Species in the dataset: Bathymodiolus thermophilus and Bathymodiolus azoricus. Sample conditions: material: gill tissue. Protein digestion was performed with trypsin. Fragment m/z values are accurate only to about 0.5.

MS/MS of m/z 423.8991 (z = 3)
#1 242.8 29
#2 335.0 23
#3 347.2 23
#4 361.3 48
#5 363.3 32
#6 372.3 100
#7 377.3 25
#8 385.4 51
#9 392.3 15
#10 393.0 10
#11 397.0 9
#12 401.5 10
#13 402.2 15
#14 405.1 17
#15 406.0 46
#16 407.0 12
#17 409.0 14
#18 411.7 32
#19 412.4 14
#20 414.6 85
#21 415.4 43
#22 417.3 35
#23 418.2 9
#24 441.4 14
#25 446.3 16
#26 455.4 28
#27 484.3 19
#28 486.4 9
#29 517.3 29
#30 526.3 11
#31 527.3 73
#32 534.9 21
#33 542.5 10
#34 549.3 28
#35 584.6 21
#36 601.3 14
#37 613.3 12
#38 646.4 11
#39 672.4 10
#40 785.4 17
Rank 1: ADKLVPEGVEGR (secure, 99%)
PTMs: none; Chemical formula: C54H92N16O19; Precursor mass error: +2.4 ppm; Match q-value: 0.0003; Residues whose order the peaks leave open: A1-D2, K3-V5, E10-R12
Peak assignments:
#1 242.8 29 "unknown"
#2 335.0 23 "unknown"
#3 347.2 23 "unknown"
#4 361.3 48 "y3"
#5 363.3 32 "unknown"
#6 372.3 100 "y7^2"
#7 377.3 25 "b7^2"
#8 385.4 51 "unknown"
#9 392.3 15 "unknown"
#10 393.0 10 "unknown"
#11 397.0 9 "unknown"
#12 401.5 10 "unknown"
#13 402.2 15 "unknown"
#14 405.1 17 "unknown"
#15 406.0 46 "b8^2"
#16 407.0 12 "unknown"
#17 409.0 14 "unknown"
#18 411.7 32 "unknown"
#19 412.4 14 "unknown"
#20 414.6 85 "unknown"
#21 415.4 43 "unknown"
#22 417.3 35 "unknown"
#23 418.2 9 "unknown"
#24 441.4 14 "unknown"
#25 446.3 16 "unknown"
#26 455.4 28 "b9^2"
#27 484.3 19 "unknown"
#28 486.4 9 "unknown"
#29 517.3 29 "y5"
#30 526.3 11 "unknown"
#31 527.3 73 "b5"
#32 534.9 21 "unknown"
#33 542.5 10 "y10^2"
#34 549.3 28 "unknown"
#35 584.6 21 "unknown"
#36 601.3 14 "unknown"
#37 613.3 12 "unknown"
#38 646.4 11 "y6"
#39 672.4 10 "unknown"
#40 785.4 17 "unknown"